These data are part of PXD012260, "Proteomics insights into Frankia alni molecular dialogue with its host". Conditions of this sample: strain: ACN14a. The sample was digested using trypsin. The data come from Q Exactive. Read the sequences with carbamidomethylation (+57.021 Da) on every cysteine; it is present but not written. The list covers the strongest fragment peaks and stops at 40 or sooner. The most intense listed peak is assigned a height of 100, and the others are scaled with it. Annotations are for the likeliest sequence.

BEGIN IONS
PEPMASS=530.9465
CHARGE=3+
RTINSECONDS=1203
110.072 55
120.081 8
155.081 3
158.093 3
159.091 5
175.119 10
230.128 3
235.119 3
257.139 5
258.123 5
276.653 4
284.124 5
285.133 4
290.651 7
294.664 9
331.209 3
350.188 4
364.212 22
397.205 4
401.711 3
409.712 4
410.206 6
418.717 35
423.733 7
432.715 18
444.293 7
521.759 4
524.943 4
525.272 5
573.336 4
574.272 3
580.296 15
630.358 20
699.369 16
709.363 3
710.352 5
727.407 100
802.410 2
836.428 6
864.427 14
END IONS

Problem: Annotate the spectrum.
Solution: 175.119 is y1 +R; 331.209 is y3 +VG; 444.293 is y4 +L; 573.336 is y5 +E; 630.358 is y6 +G; 727.407 is y7 +P; 364.212 is y7^2; 580.296 is b5; 290.651 is b5^2; 864.427 is b7 +FH; 432.715 is b7^2; 574.272 is b10^2 +PGE; 158.093 is y1-NH3; 423.733 is y8-H2O^2; 836.428 is a7; 524.943 is prec-H2O^3; 525.272 is prec-NH3^3; 155.081 is int PG; 235.119 is int HP; 257.139 is int HF-CO; 284.124 is int PGE; 285.133 is int HF; 397.205 is int PGEL; 110.072 is immonium H; 120.081 is immonium F

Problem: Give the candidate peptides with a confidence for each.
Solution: QRGTHFHPGELVGR (confidence 99%)

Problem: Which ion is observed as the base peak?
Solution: mz=727.407; ion=y7; description=the last 7 residues (PGELVGR), charge 1+